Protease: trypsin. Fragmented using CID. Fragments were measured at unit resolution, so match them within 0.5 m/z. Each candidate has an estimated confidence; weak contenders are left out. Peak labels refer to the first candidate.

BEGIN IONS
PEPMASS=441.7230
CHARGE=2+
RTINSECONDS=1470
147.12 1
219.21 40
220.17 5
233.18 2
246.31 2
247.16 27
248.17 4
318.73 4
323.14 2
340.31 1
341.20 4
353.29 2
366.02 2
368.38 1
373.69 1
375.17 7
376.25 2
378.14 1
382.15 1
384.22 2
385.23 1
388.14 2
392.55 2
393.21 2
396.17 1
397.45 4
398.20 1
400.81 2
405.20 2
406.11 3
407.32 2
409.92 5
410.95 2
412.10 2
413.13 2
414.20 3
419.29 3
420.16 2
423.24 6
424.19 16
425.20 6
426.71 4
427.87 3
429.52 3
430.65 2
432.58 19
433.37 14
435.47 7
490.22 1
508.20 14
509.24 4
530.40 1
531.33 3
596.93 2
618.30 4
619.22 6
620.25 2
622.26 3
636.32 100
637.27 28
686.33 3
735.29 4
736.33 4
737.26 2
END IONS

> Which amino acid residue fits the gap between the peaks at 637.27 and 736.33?
Here the gap is 99.06, a match for valine (V) with its residue mass of 99.07.

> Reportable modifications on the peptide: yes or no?
Yes, modified as follows: oxidation on M5.

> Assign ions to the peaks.
a2 at 219.21, b2 at 247.16, precursor-H2O 2+ at 432.58, y4 at 508.20, y4 13C at 509.24, y5-H2O at 618.30, y5 at 636.32, b5 at 637.27, y6 at 735.29, b6 at 736.33, b6 13C at 737.26

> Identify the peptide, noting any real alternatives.
* FVQDM(ox)VK - 99%

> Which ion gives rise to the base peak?
It is y5 at m/z 636.32: the last 5 residues (QDMVK), charge 1+.

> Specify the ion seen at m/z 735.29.
The peak at m/z 735.29 is the ion y6, which here means the last 6 residues (VQDMVK), charge 1+.

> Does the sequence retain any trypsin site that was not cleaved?
There are none.